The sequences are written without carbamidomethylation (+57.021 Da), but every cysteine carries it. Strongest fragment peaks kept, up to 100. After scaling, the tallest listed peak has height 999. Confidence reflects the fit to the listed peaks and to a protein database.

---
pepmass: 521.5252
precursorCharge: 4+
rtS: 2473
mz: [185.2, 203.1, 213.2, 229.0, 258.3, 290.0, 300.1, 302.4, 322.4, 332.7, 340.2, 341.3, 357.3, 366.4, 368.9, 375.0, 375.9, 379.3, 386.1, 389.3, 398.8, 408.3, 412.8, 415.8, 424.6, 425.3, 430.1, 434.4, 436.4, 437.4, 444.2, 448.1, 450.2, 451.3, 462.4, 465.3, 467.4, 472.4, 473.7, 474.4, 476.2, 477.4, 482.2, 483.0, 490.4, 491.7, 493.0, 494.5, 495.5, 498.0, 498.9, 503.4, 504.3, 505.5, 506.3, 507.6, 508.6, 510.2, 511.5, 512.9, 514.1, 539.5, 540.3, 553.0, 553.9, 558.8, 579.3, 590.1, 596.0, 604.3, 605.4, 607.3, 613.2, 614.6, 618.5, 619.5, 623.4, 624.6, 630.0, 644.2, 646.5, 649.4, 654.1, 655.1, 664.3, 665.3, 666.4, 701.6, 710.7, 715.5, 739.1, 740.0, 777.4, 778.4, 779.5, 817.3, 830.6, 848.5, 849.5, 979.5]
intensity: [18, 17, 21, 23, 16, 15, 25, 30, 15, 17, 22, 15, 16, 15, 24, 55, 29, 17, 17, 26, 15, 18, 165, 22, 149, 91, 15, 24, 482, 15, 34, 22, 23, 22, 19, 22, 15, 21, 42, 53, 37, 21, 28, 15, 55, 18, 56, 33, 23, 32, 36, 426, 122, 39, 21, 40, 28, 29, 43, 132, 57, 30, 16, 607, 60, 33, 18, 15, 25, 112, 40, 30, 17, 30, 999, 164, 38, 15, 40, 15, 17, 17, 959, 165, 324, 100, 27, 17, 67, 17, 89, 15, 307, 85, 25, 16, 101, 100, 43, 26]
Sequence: KADEYGIAMVFTGIRHFK 0.99
Formula: C96H147N25O25S | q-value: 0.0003 | Stretches of unproven order: K1-E4, F11-K18
Peak assignments:
412.8 → y10+++
424.6 → b8++
436.4 → y11+++
444.2 → b4
490.4 → b9++
503.4 → y8++
553.0 → y9++
604.3 → b11-H2O++
607.3 → b5
618.5 → y10++
654.1 → y11++
664.3 → b6
665.3 → b6 iso1
710.7 → y12++
739.1 → y13++
777.4 → b7
778.4 → b7 iso1
830.6 → b8-H2O
848.5 → b8
849.5 → b8 iso1
979.5 → b9

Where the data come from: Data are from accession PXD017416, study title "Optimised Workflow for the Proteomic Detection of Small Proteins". The origin of the sample is Bacillus subtilis subsp. subtilis str. 168. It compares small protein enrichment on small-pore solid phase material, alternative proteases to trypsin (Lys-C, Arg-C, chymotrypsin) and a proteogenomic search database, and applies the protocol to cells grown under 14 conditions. Recorded for this sample: strain: 168 trp+; material: cells (intracellular proteins); extract: Lys-C digest; method: LTQ Orbitrap Elite, CID. The digestion used trypsin. Which fragmentation method? CID. Fragments were measured at unit resolution, so match them within 0.5 m/z.